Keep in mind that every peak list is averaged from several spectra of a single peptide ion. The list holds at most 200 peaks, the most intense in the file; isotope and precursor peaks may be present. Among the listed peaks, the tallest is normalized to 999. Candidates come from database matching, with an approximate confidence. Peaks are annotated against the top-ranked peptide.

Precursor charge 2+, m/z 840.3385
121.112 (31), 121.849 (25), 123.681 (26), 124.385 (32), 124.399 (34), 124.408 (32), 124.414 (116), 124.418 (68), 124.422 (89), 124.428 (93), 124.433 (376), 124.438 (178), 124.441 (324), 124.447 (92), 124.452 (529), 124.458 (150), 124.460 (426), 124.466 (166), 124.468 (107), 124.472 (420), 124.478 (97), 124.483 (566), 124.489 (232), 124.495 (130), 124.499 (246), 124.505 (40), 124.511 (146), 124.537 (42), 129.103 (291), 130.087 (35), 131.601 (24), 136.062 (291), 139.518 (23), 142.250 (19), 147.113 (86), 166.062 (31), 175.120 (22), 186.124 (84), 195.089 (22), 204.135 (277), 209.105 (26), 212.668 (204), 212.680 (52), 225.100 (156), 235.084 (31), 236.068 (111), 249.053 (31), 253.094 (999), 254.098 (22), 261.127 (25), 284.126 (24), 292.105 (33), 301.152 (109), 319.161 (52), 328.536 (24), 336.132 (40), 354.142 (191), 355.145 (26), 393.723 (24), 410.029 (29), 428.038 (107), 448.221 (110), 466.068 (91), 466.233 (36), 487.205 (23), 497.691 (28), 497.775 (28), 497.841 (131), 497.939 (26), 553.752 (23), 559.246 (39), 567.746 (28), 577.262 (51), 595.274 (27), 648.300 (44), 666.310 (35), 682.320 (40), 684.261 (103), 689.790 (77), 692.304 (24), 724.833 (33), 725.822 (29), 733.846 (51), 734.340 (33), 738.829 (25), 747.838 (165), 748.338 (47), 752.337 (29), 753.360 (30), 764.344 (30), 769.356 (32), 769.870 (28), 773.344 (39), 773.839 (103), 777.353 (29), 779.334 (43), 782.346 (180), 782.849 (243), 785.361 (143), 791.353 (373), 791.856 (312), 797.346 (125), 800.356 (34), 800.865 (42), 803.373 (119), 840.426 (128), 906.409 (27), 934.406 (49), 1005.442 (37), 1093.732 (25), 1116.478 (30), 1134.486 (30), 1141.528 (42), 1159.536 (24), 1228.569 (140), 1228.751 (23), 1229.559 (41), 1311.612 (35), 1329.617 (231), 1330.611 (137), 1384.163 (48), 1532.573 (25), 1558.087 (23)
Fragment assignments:
129.103 y1-18
130.087 y1-17
147.113 y1
186.124 y2-18
204.135 y2
225.100 a2
235.084 b2-18
253.094 b2
254.098 b2 M+1
301.152 y3-18
319.161 y3
336.132 b3-18
354.142 b3
355.145 b3 M+1
448.221 y4-18
466.233 y4
577.262 y5-18
595.274 y5
648.300 y6-18
666.310 y6
689.790 b12-98^2
733.846 y13-98^2
734.340 y13-98^2 M+1
779.334 b7-98
785.361 y7-18
791.353 p-98^2
791.856 p-98^2 M+1
803.373 y7
1116.478 b10-98
1141.528 y10-18
1159.536 y10
1228.569 y11-98
1229.559 y11-98 M+1
1329.617 y12-98
1330.611 y12-98 M+1
Call: DHTS[Phospho]DQLHAEFDGK
Chance of being right: 99%
Modifications: phosphorylation on S4 | Molecular formula: C67H99N20O29P | Calculated monoisotopic mass: 1678.6624 Da | Source protein: Lysine--tRNA ligase (lysS, P0A8N3) | Position in protein: 43-56 | Taxon: Escherichia coli | Order not shown by the fragments: D1-H2, D5-L7

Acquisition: This one is from Escherichia coli. Fragmentation was carried out by HCD.